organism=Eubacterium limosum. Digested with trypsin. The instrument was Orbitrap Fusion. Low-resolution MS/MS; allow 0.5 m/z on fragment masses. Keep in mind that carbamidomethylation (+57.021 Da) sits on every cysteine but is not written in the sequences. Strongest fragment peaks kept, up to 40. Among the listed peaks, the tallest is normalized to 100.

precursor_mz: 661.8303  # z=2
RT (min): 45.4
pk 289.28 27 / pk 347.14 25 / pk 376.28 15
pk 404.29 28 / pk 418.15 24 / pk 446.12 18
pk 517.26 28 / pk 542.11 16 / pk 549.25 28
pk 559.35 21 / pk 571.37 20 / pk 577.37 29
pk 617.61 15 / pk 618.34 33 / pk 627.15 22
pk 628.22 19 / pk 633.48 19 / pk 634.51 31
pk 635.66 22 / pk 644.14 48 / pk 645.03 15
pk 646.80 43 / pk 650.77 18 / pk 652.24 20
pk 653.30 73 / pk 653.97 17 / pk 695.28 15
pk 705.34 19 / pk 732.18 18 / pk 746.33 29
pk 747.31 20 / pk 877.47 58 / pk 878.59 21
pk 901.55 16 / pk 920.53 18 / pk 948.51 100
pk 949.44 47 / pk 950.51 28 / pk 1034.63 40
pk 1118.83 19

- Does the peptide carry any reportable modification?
  No modification to report.

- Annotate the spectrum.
  y(9) 948.51; prec-H2O^2 653.30; y(8) 877.47; y(9)+i 949.44; b(10) 1034.63; y(6) 618.34; b(6) 577.37; y(7) 746.33; y(4) 404.29; y(5) 517.26; y(3) 289.28; a(4) 347.14; a(5) 418.15; y(8)+i 878.59; b(6)-H2O 559.35; b(7) 705.34; y(12)^2 633.48; y(11) 1118.83; b(5) 446.12; b(9)-H2O 901.55

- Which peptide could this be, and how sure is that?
  GFGIAMQTLDGGR (near certain, 99%)

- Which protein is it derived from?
  Acyl-CoA dehydrogenase (B2M23_01180, A0AAC9W1U1), residues 231 to 243.

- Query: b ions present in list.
  b5, b6, b7 and b10.

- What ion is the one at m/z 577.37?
  The m/z 577.37 peak is b(6), meaning the first 6 residues (GFGIAM), charge 1+.